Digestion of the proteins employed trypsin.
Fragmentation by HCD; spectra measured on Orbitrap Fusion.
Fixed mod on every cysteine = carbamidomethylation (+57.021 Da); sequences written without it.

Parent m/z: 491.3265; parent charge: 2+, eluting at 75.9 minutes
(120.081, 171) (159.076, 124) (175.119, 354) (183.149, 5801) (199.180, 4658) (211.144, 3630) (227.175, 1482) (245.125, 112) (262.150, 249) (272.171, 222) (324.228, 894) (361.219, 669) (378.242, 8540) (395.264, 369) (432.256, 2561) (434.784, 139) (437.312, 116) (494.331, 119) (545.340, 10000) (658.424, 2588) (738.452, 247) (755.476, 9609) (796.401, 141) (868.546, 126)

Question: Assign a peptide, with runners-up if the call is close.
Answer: LLPILAVSR
Est. probability: 99%

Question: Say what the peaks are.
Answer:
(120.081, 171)[?] (159.076, 124)[?] (175.119, 354)[y1] (183.149, 5801)[LP-CO internal] (199.180, 4658)[a2] (211.144, 3630)[LP internal] (227.175, 1482)[b2] (245.125, 112)[y2-NH3] (262.150, 249)[y2] (272.171, 222)[?] (324.228, 894)[b3] (361.219, 669)[y3] (378.242, 8540)[y7++] (395.264, 369)[PILA internal] (432.256, 2561)[y4] (434.784, 139)[y8++] (437.312, 116)[b4] (494.331, 119)[PILAV internal] (545.340, 10000)[y5] (658.424, 2588)[y6] (738.452, 247)[y7-NH3] (755.476, 9609)[y7] (796.401, 141)[?] (868.546, 126)[?]

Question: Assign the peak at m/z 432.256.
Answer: At m/z 432.256: y4, corresponding to the last 4 residues (AVSR), charge 1+.

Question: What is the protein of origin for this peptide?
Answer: Equilibrative nucleoside transporter 3 (Slc29a3, Q80WK7), residues 378 to 386.